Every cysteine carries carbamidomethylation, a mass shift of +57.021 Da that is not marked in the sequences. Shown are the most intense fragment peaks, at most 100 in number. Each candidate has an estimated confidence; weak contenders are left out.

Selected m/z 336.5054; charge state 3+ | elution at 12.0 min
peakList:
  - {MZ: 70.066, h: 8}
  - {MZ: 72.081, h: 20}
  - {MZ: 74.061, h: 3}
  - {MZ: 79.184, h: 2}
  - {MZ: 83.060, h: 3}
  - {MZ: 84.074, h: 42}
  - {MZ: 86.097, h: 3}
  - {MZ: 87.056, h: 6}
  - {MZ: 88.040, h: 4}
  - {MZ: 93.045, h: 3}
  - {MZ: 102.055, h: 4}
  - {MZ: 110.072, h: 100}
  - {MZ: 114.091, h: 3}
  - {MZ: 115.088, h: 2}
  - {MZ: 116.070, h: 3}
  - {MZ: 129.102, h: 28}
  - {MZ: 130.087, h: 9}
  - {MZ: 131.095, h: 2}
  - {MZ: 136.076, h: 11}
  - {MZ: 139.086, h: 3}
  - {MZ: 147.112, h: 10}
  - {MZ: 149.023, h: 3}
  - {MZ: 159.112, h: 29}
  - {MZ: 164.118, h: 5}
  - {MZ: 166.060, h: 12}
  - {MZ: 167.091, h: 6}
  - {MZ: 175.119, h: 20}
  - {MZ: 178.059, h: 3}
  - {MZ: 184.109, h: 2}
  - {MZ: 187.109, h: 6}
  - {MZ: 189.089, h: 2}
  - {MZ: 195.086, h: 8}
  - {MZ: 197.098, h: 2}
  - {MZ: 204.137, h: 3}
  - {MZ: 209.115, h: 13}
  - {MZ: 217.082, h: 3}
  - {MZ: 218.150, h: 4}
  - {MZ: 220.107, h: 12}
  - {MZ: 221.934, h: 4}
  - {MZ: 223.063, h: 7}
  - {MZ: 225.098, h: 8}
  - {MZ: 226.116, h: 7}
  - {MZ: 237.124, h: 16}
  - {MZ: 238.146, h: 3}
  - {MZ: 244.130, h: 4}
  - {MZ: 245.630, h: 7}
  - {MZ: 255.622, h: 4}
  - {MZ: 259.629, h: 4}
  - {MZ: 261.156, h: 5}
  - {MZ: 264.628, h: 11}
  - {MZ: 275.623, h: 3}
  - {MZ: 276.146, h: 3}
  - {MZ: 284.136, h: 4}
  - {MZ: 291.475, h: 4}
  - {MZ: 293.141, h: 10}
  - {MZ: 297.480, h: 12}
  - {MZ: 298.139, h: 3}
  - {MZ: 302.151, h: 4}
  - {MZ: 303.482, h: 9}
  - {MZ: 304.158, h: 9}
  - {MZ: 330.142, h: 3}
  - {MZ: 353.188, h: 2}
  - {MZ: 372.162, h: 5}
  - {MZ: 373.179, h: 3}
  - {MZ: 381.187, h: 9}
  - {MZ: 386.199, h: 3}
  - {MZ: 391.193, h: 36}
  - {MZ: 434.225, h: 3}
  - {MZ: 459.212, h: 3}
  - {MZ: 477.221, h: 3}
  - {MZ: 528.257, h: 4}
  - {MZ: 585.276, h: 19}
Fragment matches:
m/z 175.119: y1
m/z 304.158: y2
m/z 391.193: y3
m/z 528.257: y4
m/z 264.628: y4++
m/z 585.276: y5
m/z 293.141: y5++
m/z 303.482: y8+++
m/z 373.179: y3-H2O
m/z 255.622: y4-H2O++
m/z 284.136: y5-H2O++
m/z 244.130: int SVG
m/z 381.187: int HSVG
m/z 72.081: imm V
m/z 102.055: imm E
m/z 110.072: imm H
Putative peptide: VHSVGHSER
Est. probability: 99%
Molecular formula: C41H66N16O14; Mass error: -0.1 ppm; Share of listed intensity explained: 42%; Cleavages seen: 6 of 8; From protein: Valine--tRNA ligase (valS, Q97S45)

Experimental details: Species listed for the study: Streptococcus pneumoniae TIGR4 and Streptococcus pneumoniae D39. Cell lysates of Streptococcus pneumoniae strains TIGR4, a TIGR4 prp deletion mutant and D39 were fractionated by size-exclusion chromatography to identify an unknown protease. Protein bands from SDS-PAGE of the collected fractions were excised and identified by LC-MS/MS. The sample: strain: TIGR4; genotype: wild type; material: cell lysate; extract: size-exclusion fractions 4-5, >10 kDa, SDS-PAGE band. Proteolytic enzyme: trypsin. Analysis was carried out on Q Exactive HF.